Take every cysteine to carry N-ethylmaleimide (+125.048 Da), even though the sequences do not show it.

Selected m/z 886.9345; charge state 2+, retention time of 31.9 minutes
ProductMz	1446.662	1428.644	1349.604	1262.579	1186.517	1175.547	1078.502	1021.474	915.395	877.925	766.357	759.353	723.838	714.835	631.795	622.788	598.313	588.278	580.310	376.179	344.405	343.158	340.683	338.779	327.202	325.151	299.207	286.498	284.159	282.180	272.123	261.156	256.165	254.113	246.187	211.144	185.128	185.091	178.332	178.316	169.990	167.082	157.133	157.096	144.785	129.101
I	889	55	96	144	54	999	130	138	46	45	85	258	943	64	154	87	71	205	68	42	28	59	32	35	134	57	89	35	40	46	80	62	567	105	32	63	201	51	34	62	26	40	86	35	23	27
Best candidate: ALAAPSSPGPSASTTTDNK, probability 99%
Theoretical neutral mass: 1771.8588 Da
Precursor mass error: -2.5 ppm
Cleavages seen: 11 of 18
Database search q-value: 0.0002
Measured neutral mass: 1771.854 Da
Order taken from the database: A1-L2, P10-A12, S13-T16, N18-K19
Fragment annotation: 261.156 is y2; 376.179 is y3; 766.357 is y7; 1021.474 is y10; 1078.502 is y11; 1175.547 is y12; 588.278 is y12^2; 1262.579 is y13; 631.795 is y13^2; 1349.604 is y14; 1446.662 is y15; 723.838 is y15^2; 759.353 is y16^2; 185.128 is b2; 256.165 is b3; 327.202 is b4; 598.313 is b7; 129.101 is y1-H2O; 622.788 is y13-H2O^2; 1428.644 is y15-H2O; 714.835 is y15-H2O^2; 580.310 is b7-H2O; 157.133 is a2; 299.207 is a4; 877.925 is precursor-H2O^2; 157.096 is internal-PS-CO; 167.082 is internal-PS-H2O; 185.091 is internal-PS; 254.113 is internal-PSS-H2O; 272.123 is internal-PSS; 343.158 is internal-APSS

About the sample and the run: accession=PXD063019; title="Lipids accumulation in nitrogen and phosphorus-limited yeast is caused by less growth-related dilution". The study covers Yarrowia lipolytica and Rhodotorula toruloides. Sample conditions: strain: IFO0880; material: cells; method: label-free data-dependent acquisition, Orbitrap Fusion Lumos. enzyme=trypsin. Precursors were fragmented using HCD.